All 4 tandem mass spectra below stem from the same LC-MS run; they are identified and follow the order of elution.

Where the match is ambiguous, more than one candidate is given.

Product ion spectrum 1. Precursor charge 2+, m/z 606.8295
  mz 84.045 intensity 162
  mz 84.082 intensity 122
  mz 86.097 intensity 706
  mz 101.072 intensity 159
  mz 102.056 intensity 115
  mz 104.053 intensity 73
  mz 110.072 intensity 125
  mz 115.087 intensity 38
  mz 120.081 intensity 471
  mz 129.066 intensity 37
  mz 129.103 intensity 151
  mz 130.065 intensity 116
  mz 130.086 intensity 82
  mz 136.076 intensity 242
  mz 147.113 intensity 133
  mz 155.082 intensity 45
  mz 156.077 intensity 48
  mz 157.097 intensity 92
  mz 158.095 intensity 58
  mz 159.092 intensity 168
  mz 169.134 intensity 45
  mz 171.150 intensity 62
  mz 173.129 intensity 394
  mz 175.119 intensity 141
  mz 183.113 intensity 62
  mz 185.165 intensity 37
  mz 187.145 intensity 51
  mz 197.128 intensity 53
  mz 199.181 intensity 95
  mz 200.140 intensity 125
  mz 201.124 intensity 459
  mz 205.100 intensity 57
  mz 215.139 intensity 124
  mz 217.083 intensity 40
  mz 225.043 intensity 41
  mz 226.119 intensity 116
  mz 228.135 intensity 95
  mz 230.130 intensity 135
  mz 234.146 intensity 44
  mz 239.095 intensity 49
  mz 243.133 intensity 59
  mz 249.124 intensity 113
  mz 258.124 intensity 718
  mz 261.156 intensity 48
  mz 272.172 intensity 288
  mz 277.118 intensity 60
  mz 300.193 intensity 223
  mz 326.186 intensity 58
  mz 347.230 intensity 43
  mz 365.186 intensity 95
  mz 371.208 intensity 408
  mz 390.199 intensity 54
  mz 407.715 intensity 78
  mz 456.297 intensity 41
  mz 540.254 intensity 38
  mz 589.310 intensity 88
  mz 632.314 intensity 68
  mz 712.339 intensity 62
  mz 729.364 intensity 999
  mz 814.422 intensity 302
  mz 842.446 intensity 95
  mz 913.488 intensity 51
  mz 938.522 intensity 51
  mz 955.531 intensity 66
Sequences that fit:
1. WALIPGAGGSQR	high
Bond coverage: 5 of 11
Neutral mass: 1211.644 Da
Explained peaks:
  mz 84.045 intensity 162 (imm Q-NH3)
  mz 84.082 intensity 122 (unknown)
  mz 86.097 intensity 706 (imm L/I)
  mz 101.072 intensity 159 (imm Q)
  mz 102.056 intensity 115 (unknown)
  mz 104.053 intensity 73 (unknown)
  mz 110.072 intensity 125 (unknown)
  mz 115.087 intensity 38 (unknown)
  mz 120.081 intensity 471 (unknown)
  mz 129.066 intensity 37 (unknown)
  mz 129.103 intensity 151 (unknown)
  mz 130.065 intensity 116 (unknown)
  mz 130.086 intensity 82 (unknown)
  mz 136.076 intensity 242 (unknown)
  mz 147.113 intensity 133 (unknown)
  mz 155.082 intensity 45 (unknown)
  mz 156.077 intensity 48 (unknown)
  mz 157.097 intensity 92 (unknown)
  mz 158.095 intensity 58 (unknown)
  mz 159.092 intensity 168 (imm W)
  mz 169.134 intensity 45 (unknown)
  mz 171.150 intensity 62 (unknown)
  mz 173.129 intensity 394 (unknown)
  mz 175.119 intensity 141 (y1)
  mz 183.113 intensity 62 (unknown)
  mz 185.165 intensity 37 (unknown)
  mz 187.145 intensity 51 (unknown)
  mz 197.128 intensity 53 (unknown)
  mz 199.181 intensity 95 (unknown)
  mz 200.140 intensity 125 (unknown)
  mz 201.124 intensity 459 (unknown)
  mz 205.100 intensity 57 (unknown)
  mz 215.139 intensity 124 (unknown)
  mz 217.083 intensity 40 (unknown)
  mz 225.043 intensity 41 (unknown)
  mz 226.119 intensity 116 (internal-PGA)
  mz 228.135 intensity 95 (unknown)
  mz 230.130 intensity 135 (a2)
  mz 234.146 intensity 44 (unknown)
  mz 239.095 intensity 49 (unknown)
  mz 243.133 intensity 59 (unknown)
  mz 249.124 intensity 113 (unknown)
  mz 258.124 intensity 718 (b2)
  mz 261.156 intensity 48 (unknown)
  mz 272.172 intensity 288 (unknown)
  mz 277.118 intensity 60 (unknown)
  mz 300.193 intensity 223 (unknown)
  mz 326.186 intensity 58 (unknown)
  mz 347.230 intensity 43 (unknown)
  mz 365.186 intensity 95 (y8²⁺)
  mz 371.208 intensity 408 (b3)
  mz 390.199 intensity 54 (unknown)
  mz 407.715 intensity 78 (unknown)
  mz 456.297 intensity 41 (unknown)
  mz 540.254 intensity 38 (unknown)
  mz 589.310 intensity 88 (unknown)
  mz 632.314 intensity 68 (y7)
  mz 712.339 intensity 62 (y8-NH3)
  mz 729.364 intensity 999 (y8)
  mz 814.422 intensity 302 (unknown)
  mz 842.446 intensity 95 (y9)
  mz 913.488 intensity 51 (unknown)
  mz 938.522 intensity 51 (unknown)
  mz 955.531 intensity 66 (y10)

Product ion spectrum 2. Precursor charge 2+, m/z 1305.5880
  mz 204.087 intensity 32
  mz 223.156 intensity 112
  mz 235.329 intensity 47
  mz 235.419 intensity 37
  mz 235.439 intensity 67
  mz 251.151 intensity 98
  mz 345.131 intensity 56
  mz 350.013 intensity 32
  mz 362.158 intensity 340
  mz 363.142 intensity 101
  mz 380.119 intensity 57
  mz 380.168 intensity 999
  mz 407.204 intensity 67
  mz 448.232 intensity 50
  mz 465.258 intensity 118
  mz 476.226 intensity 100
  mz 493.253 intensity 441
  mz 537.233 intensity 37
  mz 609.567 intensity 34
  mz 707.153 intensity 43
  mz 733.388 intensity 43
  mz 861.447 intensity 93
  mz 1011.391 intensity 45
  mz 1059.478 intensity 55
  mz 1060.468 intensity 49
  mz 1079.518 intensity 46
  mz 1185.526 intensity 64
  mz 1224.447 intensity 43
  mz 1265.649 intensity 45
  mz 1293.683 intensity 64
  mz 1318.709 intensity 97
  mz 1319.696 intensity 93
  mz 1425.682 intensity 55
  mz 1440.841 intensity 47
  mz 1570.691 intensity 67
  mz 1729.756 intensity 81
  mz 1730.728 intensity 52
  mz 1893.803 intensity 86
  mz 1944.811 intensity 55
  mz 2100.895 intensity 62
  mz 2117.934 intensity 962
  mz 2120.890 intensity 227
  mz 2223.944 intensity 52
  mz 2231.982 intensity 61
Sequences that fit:
1. NQHIPQYC[Carbamidomethyl]GSC[Carbamidomethyl]WAFGATSALADR	high
Bond coverage: 7 of 22
Neutral mass: 2609.161 Da
Explained peaks:
  mz 204.087 intensity 32 (unknown)
  mz 223.156 intensity 112 (internal-HI-CO)
  mz 235.329 intensity 47 (unknown)
  mz 235.419 intensity 37 (unknown)
  mz 235.439 intensity 67 (unknown)
  mz 251.151 intensity 98 (internal-HI)
  mz 345.131 intensity 56 (unknown)
  mz 350.013 intensity 32 (unknown)
  mz 362.158 intensity 340 (b3-H2O)
  mz 363.142 intensity 101 (b3-NH3)
  mz 380.119 intensity 57 (unknown)
  mz 380.168 intensity 999 (b3)
  mz 407.204 intensity 67 (unknown)
  mz 448.232 intensity 50 (unknown)
  mz 465.258 intensity 118 (a4)
  mz 476.226 intensity 100 (b4-NH3)
  mz 493.253 intensity 441 (b4)
  mz 537.233 intensity 37 (unknown)
  mz 609.567 intensity 34 (unknown)
  mz 707.153 intensity 43 (unknown)
  mz 733.388 intensity 43 (y7)
  mz 861.447 intensity 93 (y9)
  mz 1011.391 intensity 45 (unknown)
  mz 1059.478 intensity 55 (y19²⁺)
  mz 1060.468 intensity 49 (b19-NH3²⁺)
  mz 1079.518 intensity 46 (unknown)
  mz 1185.526 intensity 64 (b10)
  mz 1224.447 intensity 43 (unknown)
  mz 1265.649 intensity 45 (y12)
  mz 1293.683 intensity 64 (unknown)
  mz 1318.709 intensity 97 (unknown)
  mz 1319.696 intensity 93 (unknown)
  mz 1425.682 intensity 55 (y13)
  mz 1440.841 intensity 47 (unknown)
  mz 1570.691 intensity 67 (unknown)
  mz 1729.756 intensity 81 (y16)
  mz 1730.728 intensity 52 (unknown)
  mz 1893.803 intensity 86 (unknown)
  mz 1944.811 intensity 55 (unknown)
  mz 2100.895 intensity 62 (y19-NH3)
  mz 2117.934 intensity 962 (y19)
  mz 2120.890 intensity 227 (unknown)
  mz 2223.944 intensity 52 (unknown)
  mz 2231.982 intensity 61 (b20-H2O)

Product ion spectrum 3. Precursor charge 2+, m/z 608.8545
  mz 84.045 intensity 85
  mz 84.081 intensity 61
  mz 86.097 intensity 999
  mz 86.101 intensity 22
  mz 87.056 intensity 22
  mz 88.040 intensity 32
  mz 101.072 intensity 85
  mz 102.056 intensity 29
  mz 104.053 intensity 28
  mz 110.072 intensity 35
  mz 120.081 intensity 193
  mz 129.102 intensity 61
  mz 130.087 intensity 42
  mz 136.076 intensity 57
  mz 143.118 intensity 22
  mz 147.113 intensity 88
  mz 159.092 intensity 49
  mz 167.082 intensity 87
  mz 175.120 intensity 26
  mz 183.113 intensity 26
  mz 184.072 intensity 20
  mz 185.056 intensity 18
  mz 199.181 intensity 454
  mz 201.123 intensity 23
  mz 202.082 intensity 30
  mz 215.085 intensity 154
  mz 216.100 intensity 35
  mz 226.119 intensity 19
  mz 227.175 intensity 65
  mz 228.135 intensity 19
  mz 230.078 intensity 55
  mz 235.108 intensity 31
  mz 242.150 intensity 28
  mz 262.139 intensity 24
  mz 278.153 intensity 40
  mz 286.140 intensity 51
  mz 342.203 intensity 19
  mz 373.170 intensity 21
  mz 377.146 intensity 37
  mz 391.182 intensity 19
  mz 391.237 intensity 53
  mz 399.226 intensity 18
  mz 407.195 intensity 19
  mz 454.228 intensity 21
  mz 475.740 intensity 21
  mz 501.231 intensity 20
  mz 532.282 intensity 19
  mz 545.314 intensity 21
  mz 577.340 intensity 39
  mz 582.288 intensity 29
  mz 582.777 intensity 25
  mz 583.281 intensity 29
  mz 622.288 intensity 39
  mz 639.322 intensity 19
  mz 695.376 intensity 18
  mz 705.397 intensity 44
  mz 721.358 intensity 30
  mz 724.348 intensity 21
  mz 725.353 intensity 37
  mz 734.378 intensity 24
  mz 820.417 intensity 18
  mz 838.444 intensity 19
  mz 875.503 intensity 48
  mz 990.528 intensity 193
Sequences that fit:
1. LIDGLQSVLMK	very high
Bond coverage: 8 of 10
Neutral mass: 1215.694 Da
Explained peaks:
  mz 84.045 intensity 85 (imm Q-NH3)
  mz 84.081 intensity 61 (imm K-NH3)
  mz 86.097 intensity 999 (imm L/I)
  mz 86.101 intensity 22 (unknown)
  mz 87.056 intensity 22 (unknown)
  mz 88.040 intensity 32 (imm D)
  mz 101.072 intensity 85 (imm Q)
  mz 102.056 intensity 29 (unknown)
  mz 104.053 intensity 28 (imm M)
  mz 110.072 intensity 35 (unknown)
  mz 120.081 intensity 193 (unknown)
  mz 129.102 intensity 61 (y1-H2O)
  mz 130.087 intensity 42 (y1-NH3)
  mz 136.076 intensity 57 (unknown)
  mz 143.118 intensity 22 (unknown)
  mz 147.113 intensity 88 (y1)
  mz 159.092 intensity 49 (unknown)
  mz 167.082 intensity 87 (unknown)
  mz 175.120 intensity 26 (unknown)
  mz 183.113 intensity 26 (unknown)
  mz 184.072 intensity 20 (unknown)
  mz 185.056 intensity 18 (unknown)
  mz 199.181 intensity 454 (a2)
  mz 201.123 intensity 23 (unknown)
  mz 202.082 intensity 30 (unknown)
  mz 215.085 intensity 154 (unknown)
  mz 216.100 intensity 35 (internal-QS)
  mz 226.119 intensity 19 (unknown)
  mz 227.175 intensity 65 (b2)
  mz 228.135 intensity 19 (unknown)
  mz 230.078 intensity 55 (unknown)
  mz 235.108 intensity 31 (unknown)
  mz 242.150 intensity 28 (internal-LQ)
  mz 262.139 intensity 24 (unknown)
  mz 278.153 intensity 40 (y2)
  mz 286.140 intensity 51 (internal-IDG)
  mz 342.203 intensity 19 (b3)
  mz 373.170 intensity 21 (unknown)
  mz 377.146 intensity 37 (unknown)
  mz 391.182 intensity 19 (unknown)
  mz 391.237 intensity 53 (y3)
  mz 399.226 intensity 18 (b4)
  mz 407.195 intensity 19 (unknown)
  mz 454.228 intensity 21 (unknown)
  mz 475.740 intensity 21 (unknown)
  mz 501.231 intensity 20 (unknown)
  mz 532.282 intensity 19 (unknown)
  mz 545.314 intensity 21 (unknown)
  mz 577.340 intensity 39 (y5)
  mz 582.288 intensity 29 (unknown)
  mz 582.777 intensity 25 (unknown)
  mz 583.281 intensity 29 (unknown)
  mz 622.288 intensity 39 (unknown)
  mz 639.322 intensity 19 (unknown)
  mz 695.376 intensity 18 (unknown)
  mz 705.397 intensity 44 (y6)
  mz 721.358 intensity 30 (unknown)
  mz 724.348 intensity 21 (unknown)
  mz 725.353 intensity 37 (unknown)
  mz 734.378 intensity 24 (unknown)
  mz 820.417 intensity 18 (unknown)
  mz 838.444 intensity 19 (unknown)
  mz 875.503 intensity 48 (y8)
  mz 990.528 intensity 193 (y9)

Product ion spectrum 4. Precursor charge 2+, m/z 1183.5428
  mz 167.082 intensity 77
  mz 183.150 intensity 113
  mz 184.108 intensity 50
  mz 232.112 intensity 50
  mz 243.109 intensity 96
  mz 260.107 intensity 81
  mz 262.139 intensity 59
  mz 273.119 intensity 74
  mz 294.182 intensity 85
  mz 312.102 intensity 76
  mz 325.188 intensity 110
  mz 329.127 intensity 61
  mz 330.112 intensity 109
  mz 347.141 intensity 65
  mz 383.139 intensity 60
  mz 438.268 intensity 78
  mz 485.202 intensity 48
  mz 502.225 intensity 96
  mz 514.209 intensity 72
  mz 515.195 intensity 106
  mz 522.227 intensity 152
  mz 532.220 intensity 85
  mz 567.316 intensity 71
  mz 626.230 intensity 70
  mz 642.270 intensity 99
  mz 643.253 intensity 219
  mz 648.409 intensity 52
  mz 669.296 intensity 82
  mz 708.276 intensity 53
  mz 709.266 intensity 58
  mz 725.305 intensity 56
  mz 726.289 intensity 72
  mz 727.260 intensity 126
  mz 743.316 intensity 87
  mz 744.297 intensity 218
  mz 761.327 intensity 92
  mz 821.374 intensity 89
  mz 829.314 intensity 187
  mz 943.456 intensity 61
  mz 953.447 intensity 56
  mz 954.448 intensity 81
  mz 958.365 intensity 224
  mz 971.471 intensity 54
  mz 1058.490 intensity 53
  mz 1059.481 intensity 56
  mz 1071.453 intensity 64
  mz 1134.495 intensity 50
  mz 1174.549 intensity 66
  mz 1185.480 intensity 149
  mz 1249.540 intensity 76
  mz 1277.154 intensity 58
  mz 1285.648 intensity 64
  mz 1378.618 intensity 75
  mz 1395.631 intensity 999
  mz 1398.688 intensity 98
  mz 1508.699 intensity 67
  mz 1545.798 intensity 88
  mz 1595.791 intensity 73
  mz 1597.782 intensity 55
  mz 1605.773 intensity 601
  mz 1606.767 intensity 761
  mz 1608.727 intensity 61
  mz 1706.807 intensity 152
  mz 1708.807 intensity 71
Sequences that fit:
1. QMSANQTPIPLNIEC[Carbamidomethyl]FMEDK	very high
Bond coverage: 14 of 19
Neutral mass: 2365.071 Da
Explained peaks:
  mz 167.082 intensity 77 (unknown)
  mz 183.150 intensity 113 (unknown)
  mz 184.108 intensity 50 (unknown)
  mz 232.112 intensity 50 (a2)
  mz 243.109 intensity 96 (internal-NQ)
  mz 260.107 intensity 81 (b2)
  mz 262.139 intensity 59 (y2)
  mz 273.119 intensity 74 (internal-SAN)
  mz 294.182 intensity 85 (unknown)
  mz 312.102 intensity 76 (unknown)
  mz 325.188 intensity 110 (internal-PLN)
  mz 329.127 intensity 61 (b3-H2O)
  mz 330.112 intensity 109 (b3-NH3)
  mz 347.141 intensity 65 (b3)
  mz 383.139 intensity 60 (unknown)
  mz 438.268 intensity 78 (unknown)
  mz 485.202 intensity 48 (unknown)
  mz 502.225 intensity 96 (unknown)
  mz 514.209 intensity 72 (b5-H2O)
  mz 515.195 intensity 106 (b5-NH3)
  mz 522.227 intensity 152 (y4)
  mz 532.220 intensity 85 (b5)
  mz 567.316 intensity 71 (internal-PLNIE)
  mz 626.230 intensity 70 (unknown)
  mz 642.270 intensity 99 (b6-H2O)
  mz 643.253 intensity 219 (b6-NH3)
  mz 648.409 intensity 52 (internal-PIPLNI)
  mz 669.296 intensity 82 (y5)
  mz 708.276 intensity 53 (unknown)
  mz 709.266 intensity 58 (unknown)
  mz 725.305 intensity 56 (unknown)
  mz 726.289 intensity 72 (unknown)
  mz 727.260 intensity 126 (unknown)
  mz 743.316 intensity 87 (b7-H2O)
  mz 744.297 intensity 218 (b7-NH3)
  mz 761.327 intensity 92 (b7)
  mz 821.374 intensity 89 (unknown)
  mz 829.314 intensity 187 (y6)
  mz 943.456 intensity 61 (unknown)
  mz 953.447 intensity 56 (b9-H2O)
  mz 954.448 intensity 81 (b9-NH3)
  mz 958.365 intensity 224 (y7)
  mz 971.471 intensity 54 (b9)
  mz 1058.490 intensity 53 (unknown)
  mz 1059.481 intensity 56 (unknown)
  mz 1071.453 intensity 64 (y8)
  mz 1134.495 intensity 50 (unknown)
  mz 1174.549 intensity 66 (parent-H2O²⁺)
  mz 1185.480 intensity 149 (y9)
  mz 1249.540 intensity 76 (unknown)
  mz 1277.154 intensity 58 (unknown)
  mz 1285.648 intensity 64 (unknown)
  mz 1378.618 intensity 75 (y11-NH3)
  mz 1395.631 intensity 999 (y11)
  mz 1398.688 intensity 98 (unknown)
  mz 1508.699 intensity 67 (y12)
  mz 1545.798 intensity 88 (unknown)
  mz 1595.791 intensity 73 (unknown)
  mz 1597.782 intensity 55 (unknown)
  mz 1605.773 intensity 601 (y13)
  mz 1606.767 intensity 761 (y13 13C)
  mz 1608.727 intensity 61 (unknown)
  mz 1706.807 intensity 152 (y14)
  mz 1708.807 intensity 71 (unknown)

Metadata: Proteolytic enzyme: trypsin. The fragments were produced by HCD.